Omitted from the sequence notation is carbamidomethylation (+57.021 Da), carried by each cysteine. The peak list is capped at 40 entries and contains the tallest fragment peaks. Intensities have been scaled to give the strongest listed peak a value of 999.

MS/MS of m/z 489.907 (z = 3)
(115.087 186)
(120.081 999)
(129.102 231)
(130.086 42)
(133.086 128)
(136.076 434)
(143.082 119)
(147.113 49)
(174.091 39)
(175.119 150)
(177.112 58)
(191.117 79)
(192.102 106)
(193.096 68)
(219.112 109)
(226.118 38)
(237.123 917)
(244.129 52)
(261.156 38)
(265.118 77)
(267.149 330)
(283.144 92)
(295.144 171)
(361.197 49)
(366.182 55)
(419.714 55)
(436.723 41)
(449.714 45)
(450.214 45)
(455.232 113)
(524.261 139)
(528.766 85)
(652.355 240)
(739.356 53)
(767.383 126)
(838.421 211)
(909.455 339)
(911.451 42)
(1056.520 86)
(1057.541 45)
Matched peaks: 175.119 -> y1 | 361.197 -> y2 | 524.261 -> y3 | 652.355 -> y4 | 767.383 -> y5 | 838.421 -> y6 | 419.714 -> y6^2+ | 909.455 -> y7 | 455.232 -> y7^2+ | 1056.520 -> y8 | 528.766 -> y8^2+ | 265.118 -> b2 | 237.123 -> a2 | 115.087 -> internal AA-CO | 143.082 -> internal AA | 191.117 -> internal FA-CO | 219.112 -> internal FA | 244.129 -> internal DK | 267.149 -> internal FF-CO | 295.144 -> internal FF | 366.182 -> internal FFA | 120.081 -> F immonium | 136.076 -> Y immonium
Proposed sequence: TYFFAADKYWR (firm)
Theoretical neutral mass: 1466.6983 Da
Protein: Stromelysin-2 (MMP10, P09238)
Protein's organism: Homo sapiens

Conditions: Source species: Homo sapiens. Recorded for this sample: material: lung tissue; clinical group: lung squamous cell carcinoma tumor; method: label-free LC-MS/MS, Q Exactive, basic reversed-phase fractionation; fraction: bRPLC fraction 11. Digest: trypsin. Precursor fragmentation: HCD.